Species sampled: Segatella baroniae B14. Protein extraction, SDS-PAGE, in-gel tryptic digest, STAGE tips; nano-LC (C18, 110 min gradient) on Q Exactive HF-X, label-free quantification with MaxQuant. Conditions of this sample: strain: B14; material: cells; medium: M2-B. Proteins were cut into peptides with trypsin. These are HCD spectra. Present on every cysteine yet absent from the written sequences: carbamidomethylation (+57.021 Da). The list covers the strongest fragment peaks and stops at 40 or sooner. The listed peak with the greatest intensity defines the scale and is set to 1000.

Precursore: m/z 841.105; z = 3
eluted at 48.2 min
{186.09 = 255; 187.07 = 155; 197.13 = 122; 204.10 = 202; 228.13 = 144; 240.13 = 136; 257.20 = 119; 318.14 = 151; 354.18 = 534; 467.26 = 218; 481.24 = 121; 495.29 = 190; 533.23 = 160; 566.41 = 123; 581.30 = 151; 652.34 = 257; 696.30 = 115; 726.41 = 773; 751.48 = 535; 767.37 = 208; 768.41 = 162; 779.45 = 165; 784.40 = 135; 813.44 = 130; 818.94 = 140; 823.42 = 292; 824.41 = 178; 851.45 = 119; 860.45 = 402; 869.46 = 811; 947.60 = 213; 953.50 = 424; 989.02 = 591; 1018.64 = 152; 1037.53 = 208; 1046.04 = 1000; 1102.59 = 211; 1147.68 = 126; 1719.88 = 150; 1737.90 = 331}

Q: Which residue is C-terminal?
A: The residue is asparagine (N).

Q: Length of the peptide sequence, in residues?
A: Residue count: 25.

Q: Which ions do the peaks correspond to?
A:
204.10  y2+ +AN
318.14  y3+ +N
784.40  y8+
257.20  b2+ +KK
566.41  b5+ +PVL
751.48  b7+ +GQ
947.60  b9+ +PV
1018.64  b10+ +A
1147.68  b11+ +E
768.41  b15++
818.94  b16++ +T
1737.90  b17+ +T
869.46  b17++
953.50  b19++ +PA
989.02  b20++ +A
1046.04  b21++ +N
1102.59  b22++ +I
186.09  y2-H2O+
187.07  y2-NH3+
767.37  y8-NH3+
1719.88  b17-H2O+
860.45  b17-H2O++
1037.53  b21-NH3++
197.13  internal PV
228.13  internal NI
240.13  internal PAA
354.18  internal PAAN
467.26  internal PAANI
495.29  internal PVLGQ
581.30  internal PAANIN

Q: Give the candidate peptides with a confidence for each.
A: KKPVLGQPVAEESGDTTPAANINAN
Est. probability: 99%

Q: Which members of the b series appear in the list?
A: b2, b5, b7, b9, b10, b11, b15, b16, b17, b19, b20, b21 and b22.